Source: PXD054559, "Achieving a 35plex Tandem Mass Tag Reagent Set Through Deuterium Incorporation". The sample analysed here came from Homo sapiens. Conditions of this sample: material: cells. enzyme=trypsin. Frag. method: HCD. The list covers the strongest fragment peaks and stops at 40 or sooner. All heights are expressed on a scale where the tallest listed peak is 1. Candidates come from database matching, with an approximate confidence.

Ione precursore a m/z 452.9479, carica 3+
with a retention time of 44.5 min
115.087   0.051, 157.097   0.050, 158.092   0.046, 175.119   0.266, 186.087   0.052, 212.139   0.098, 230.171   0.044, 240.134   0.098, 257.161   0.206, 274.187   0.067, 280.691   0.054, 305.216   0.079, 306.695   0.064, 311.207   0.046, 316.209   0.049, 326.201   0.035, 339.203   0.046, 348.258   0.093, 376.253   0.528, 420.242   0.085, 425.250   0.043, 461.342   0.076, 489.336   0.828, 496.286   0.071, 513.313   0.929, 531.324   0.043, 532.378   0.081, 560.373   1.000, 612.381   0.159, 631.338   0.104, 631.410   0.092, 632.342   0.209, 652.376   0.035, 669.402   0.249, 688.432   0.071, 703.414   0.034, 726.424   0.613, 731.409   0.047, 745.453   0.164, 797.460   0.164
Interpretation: (+304.21)-ALAGQLPAVGR
Match confidence: probable
Alternatives: (+304.21)-ALAQGLPAVGR (outside chance)
Calculated mass: 1355.8210 Da
Precursor error: +0.7 ppm
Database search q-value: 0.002
Protein match: Autophagy-related protein 13 (ATG13, O75143)
Organism: Homo sapiens
Order not fixed by the main ion series: G4-Q5, L6-G10
Assigned peaks for the first candidate: 157.097 int. VG; 158.092 y1-NH3; 175.119 y1; 186.087 int. GQ; 305.216 tag ion; 306.695 y6^2+; 339.203 int. QLP; 348.258 a1; 376.253 b1; 461.342 a2; 489.336 b2; 532.378 a3; 560.373 b3; 612.381 y6; 745.453 b5; 797.460 y8